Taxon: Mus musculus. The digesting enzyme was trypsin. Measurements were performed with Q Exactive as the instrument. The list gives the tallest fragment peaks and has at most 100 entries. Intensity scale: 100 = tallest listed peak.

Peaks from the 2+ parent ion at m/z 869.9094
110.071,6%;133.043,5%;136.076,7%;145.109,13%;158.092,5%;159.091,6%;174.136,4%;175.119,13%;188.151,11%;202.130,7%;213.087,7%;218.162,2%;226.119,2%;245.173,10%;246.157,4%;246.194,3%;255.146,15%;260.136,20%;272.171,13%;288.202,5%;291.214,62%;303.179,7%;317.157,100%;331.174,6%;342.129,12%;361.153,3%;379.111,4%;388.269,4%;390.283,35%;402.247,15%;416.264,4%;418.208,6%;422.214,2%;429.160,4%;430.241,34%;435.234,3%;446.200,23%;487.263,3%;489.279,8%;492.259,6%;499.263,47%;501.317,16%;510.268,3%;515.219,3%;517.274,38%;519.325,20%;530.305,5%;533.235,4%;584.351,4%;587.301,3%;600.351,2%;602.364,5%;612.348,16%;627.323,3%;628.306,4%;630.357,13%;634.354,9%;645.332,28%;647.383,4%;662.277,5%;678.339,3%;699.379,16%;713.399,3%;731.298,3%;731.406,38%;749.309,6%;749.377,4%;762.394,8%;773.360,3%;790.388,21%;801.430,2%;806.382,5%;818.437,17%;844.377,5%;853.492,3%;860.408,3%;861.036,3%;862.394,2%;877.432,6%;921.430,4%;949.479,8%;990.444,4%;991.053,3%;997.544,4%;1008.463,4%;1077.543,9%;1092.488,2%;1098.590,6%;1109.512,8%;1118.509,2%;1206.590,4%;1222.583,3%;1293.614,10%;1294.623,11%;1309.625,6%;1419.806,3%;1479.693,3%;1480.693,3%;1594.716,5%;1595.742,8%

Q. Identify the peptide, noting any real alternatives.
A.
1. (itraq4)-DADSESLQAGWYPR, probability 99%

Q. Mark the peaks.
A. 175.119 -> y1 | 272.171 -> y2 | 435.234 -> y3 | 678.339 -> y5 | 749.377 -> y6 | 877.432 -> y7 | 1077.543 -> y9 | 1206.590 -> y10 | 1293.614 -> y11 | 1479.693 -> y13 | 260.136 -> b1 | 331.174 -> b2 | 446.200 -> b3 | 533.235 -> b4 | 662.277 -> b5 | 749.309 -> b6 | 862.394 -> b7 | 990.444 -> b8 | 1118.509 -> b10 | 158.092 -> y1-17 | 255.146 -> y2-17 | 860.408 -> y7-17 | 515.219 -> b4-18 | 731.298 -> b6-18 | 844.377 -> b7-18 | 303.179 -> a2 | 418.208 -> a3 | 136.076 -> imm. Y | 159.091 -> imm. W | 145.109 -> intact tag | 1294.623 -> y11 iso1 | 1480.693 -> y13 iso1

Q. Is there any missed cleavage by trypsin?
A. Zero.